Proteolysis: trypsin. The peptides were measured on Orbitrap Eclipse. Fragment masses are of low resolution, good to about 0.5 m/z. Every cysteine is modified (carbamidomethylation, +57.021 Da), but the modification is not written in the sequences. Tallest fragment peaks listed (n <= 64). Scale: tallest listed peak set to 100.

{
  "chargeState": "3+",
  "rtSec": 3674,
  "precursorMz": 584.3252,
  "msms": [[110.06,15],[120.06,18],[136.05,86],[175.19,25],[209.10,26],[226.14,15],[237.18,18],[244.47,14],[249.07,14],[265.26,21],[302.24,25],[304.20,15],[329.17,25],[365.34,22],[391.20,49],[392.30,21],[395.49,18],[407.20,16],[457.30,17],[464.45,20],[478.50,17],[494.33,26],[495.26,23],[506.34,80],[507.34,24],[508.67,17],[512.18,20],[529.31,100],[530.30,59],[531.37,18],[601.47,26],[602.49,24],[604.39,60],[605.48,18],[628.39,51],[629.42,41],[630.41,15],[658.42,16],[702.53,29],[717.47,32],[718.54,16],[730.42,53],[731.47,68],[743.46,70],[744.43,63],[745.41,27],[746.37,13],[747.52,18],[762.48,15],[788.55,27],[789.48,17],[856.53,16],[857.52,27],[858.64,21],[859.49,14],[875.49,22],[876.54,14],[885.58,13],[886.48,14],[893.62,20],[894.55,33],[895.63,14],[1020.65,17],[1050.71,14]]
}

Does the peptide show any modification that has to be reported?
No, there is none to report.

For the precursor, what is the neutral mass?
1749.954 Da, found by subtracting 1.00728 from the m/z and multiplying the difference by 3.

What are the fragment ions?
{"110.06": "imm(H)", "120.06": "imm(F)", "175.19": "y1", "209.10": "b2", "302.24": "b6++", "329.17": "y3", "395.49": "b8++", "407.20": "b4", "457.30": "y4", "506.34": "b5", "507.34": "b5 isotope", "604.39": "y5", "605.48": "y5 isotope", "702.53": "b7", "717.47": "y6", "718.54": "y6 isotope", "788.55": "y7", "857.52": "y8-H2O", "875.49": "y8"}

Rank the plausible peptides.
HAVVVPVSSSALFQPGR
Match probability: 99%
Alternative assignments: none in contention

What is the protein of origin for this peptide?
Cyclic nucleotide-binding domain-containing protein (TGME49_295850, A0A125YQM1), residues 895 to 911.

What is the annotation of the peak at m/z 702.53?
At m/z 702.53 the ion is b7, which denotes the first 7 residues (HAVVVPV), charge 1+.

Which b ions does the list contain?
b2, b4, b5, b6, b7 and b8.

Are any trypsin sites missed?
The peptide contains none.